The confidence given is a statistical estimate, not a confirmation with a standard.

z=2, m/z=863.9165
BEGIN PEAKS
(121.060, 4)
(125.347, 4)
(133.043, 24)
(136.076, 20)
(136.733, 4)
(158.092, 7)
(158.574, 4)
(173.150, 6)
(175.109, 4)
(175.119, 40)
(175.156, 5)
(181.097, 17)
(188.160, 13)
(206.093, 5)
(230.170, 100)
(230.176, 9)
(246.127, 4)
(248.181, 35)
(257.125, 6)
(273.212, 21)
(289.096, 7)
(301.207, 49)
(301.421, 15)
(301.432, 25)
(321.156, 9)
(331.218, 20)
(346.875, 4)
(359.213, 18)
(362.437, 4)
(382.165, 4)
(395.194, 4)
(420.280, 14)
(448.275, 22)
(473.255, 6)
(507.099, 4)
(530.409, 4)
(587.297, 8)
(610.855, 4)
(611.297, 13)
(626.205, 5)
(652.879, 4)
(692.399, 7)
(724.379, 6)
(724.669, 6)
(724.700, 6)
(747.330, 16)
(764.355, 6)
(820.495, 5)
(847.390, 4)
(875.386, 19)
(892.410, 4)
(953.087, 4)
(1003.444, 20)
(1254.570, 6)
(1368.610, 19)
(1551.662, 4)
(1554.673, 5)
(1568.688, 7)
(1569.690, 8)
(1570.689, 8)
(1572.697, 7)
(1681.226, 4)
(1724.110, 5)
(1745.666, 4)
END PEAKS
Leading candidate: (+229.16)-ENGGC(+57.02)QQLC(+57.02)LYR (prob. 0.99)
Mods: a TMT 6/10/11-plex tag on the N-terminus, carbamidomethylation on C5 and carbamidomethylation on C9; Formula: C68[13C]4H116N21[15N]O23S2; Monoisotopic mass: 1725.8130 Da; Precursor error: +3.2 ppm; Share of listed intensity explained: 47%; Species: Mus musculus; Neutral mass: 1725.818 Da; Residues the ladder does not order: C9-Y11
What each peak is: 175.119 y1, 611.297 y4, 724.379 y5, 1254.570 y10, 1368.610 y11, 359.213 b1, 473.255 b2, 587.297 b4, 747.330 b5, 875.386 b6, 1003.444 b7, 158.092 y1-NH3, 321.156 y2-NH3, 331.218 a1, 847.390 a6, 133.043 C(cam) immonium, 136.076 Y immonium, 230.170 intact tag

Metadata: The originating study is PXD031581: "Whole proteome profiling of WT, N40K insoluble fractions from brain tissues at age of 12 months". Derived from Mus musculus. The sample: run type: fraction series; material: hippocampus; time: 12 months of age; extract: RIPA-insoluble fraction (8 M urea, 2% SDS); tmt mix: wild type and N40K transgenic; fraction: 32. Protease used: trypsin. Acquisition details: instrument Q Exactive HF, fragmentation HCD.